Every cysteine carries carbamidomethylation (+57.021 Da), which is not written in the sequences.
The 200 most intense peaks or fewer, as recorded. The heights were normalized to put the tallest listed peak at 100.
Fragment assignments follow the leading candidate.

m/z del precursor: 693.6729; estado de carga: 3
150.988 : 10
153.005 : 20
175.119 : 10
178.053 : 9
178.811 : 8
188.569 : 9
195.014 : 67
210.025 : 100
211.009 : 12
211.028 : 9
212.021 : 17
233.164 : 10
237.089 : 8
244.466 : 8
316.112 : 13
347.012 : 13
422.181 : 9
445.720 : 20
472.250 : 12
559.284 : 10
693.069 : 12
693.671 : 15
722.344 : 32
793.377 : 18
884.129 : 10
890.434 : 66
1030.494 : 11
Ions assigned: y1 175.119, y4 472.250, y5 559.284, y6 722.344, y7 793.377, y8 890.434, y8++ 445.720, a2 233.164, precursor+++ 693.671, AED internal 316.112
Interpretation: FLQAVAEDVDTPAYSPAER (fairly confident, 90%)
Modifications: none
Calculated mass: 2077.9956 Da
Cleavages seen: 6 of 18

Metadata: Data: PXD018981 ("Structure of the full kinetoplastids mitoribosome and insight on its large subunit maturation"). Species in the dataset: Leishmania tarentolae and Trypanosoma cruzi cruzi. Proteins were digested with trypsin. What were the spectra measured on? Q Exactive.